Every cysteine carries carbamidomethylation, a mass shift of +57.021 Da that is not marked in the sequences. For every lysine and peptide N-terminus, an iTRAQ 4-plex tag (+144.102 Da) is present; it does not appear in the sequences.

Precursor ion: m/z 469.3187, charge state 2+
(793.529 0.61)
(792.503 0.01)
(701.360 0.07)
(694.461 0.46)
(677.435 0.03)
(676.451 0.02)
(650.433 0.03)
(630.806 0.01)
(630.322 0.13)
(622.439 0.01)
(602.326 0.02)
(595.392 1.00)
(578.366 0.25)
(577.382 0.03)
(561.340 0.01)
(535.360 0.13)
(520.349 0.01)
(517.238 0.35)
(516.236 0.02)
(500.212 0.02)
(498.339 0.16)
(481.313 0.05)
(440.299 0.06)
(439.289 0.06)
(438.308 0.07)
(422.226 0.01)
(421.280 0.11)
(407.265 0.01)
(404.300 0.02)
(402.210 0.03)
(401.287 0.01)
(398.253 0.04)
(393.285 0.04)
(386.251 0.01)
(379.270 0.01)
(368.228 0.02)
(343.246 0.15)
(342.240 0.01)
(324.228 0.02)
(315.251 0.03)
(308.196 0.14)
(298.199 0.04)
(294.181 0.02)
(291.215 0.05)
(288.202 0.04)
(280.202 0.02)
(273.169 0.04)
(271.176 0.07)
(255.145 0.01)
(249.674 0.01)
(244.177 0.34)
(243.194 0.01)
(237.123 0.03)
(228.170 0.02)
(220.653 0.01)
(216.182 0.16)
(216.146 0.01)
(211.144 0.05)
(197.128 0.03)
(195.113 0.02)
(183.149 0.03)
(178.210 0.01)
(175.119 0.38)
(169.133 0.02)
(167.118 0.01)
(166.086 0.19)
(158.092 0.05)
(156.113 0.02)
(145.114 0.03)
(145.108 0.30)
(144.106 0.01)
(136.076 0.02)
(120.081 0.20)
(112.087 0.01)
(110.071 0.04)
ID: VVPPILR
ID confidence: 0.99
Elemental formula: C42[13C]3H80N11[15N]O9
Mass error: -1.5 ppm
Intensity explained: 62%
Protein: Sperm microtubule associated protein 1 (Spmap1, Q9DAQ5)
Neutral mass: 936.623 Da
Matched peaks:
- y1, 175.119
- y2, 288.202
- y3, 401.287
- y4, 498.339
- y4 2+, 249.674
- y5, 595.392
- y5 2+, 298.199
- y6, 694.461
- b1, 244.177
- b2, 343.246
- b3, 440.299
- b5, 650.433
- y1-NH3, 158.092
- y2-NH3, 271.176
- y4-NH3, 481.313
- y5-NH3, 578.366
- y6-NH3, 677.435
- a1, 216.182
- a2, 315.251
- a5, 622.439
- internal PP-CO, 167.118
- internal VP-CO, 169.133
- internal PI-CO, 183.149
- internal PP, 195.113
- internal VP, 197.128
- internal PI, 211.144
- internal VPP, 294.181
- internal PPI, 308.196
- internal PIL, 324.228
- internal VPPI, 407.265
- internal PPIL, 421.280
- imm R-NH3, 112.087
- tag ion, 145.108

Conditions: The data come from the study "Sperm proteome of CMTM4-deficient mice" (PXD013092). Species: Mus musculus. The sample: material: sperm; itraq mix: Cmtm4 knockout and wild type. Protease for the digest: trypsin. Mass spectrometer used: Q Exactive.